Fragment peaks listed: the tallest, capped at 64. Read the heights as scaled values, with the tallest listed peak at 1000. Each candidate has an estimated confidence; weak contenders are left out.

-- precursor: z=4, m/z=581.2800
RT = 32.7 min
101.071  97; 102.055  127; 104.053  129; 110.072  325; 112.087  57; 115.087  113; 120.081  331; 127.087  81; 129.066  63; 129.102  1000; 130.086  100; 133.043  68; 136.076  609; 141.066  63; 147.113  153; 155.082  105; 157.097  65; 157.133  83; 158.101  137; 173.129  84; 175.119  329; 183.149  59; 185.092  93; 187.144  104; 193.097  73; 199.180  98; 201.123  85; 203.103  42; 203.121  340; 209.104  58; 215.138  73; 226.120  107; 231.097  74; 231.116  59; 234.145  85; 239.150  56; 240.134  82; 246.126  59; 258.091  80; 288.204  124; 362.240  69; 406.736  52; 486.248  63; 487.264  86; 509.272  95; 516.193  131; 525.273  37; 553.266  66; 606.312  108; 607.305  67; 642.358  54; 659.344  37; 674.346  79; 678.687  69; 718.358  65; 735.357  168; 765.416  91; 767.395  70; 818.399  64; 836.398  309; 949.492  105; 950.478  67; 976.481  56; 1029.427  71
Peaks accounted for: [(101.071, "Imm-Q"), (102.055, "Imm-E"), (104.053, "Imm-M"), (129.102, "y1-H2O"), (130.086, "y1-NH3"), (133.043, "Imm-C(cam)"), (147.113, "y1"), (203.121, "a2"), (231.116, "b2"), (234.145, "y2"), (362.240, "y3"), (487.264, "b4"), (516.193, "internal-PSESD"), (606.312, "y5"), (735.357, "y6"), (818.399, "y7-H2O"), (836.398, "y7"), (949.492, "y8")]
Peptide call: MVKQPC[Carbamidomethyl]PSESDIITEEDKSK as its M+1 isotope
Confidence in the match: high
Modifications: carbamidomethylation on C6; Calculated mass: 2320.0927 Da; Matched intensity: 40%; From protein: PC4 and SFRS1-interacting protein (PSIP1, O75475); Species: Homo sapiens; Precursor neutral mass: 2321.091 Da (M+1 peak)

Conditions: The sample originates from Homo sapiens. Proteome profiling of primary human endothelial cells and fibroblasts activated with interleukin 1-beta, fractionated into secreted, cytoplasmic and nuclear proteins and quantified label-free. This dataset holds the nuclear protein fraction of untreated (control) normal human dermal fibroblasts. Conditions of this sample: material: primary fibroblasts; treatment: untreated control; extract: nuclear protein fraction; method: LC-MS/MS Q Exactive, data-dependent, label-free. Cleavage enzyme: trypsin. Peptide fragmentation: HCD.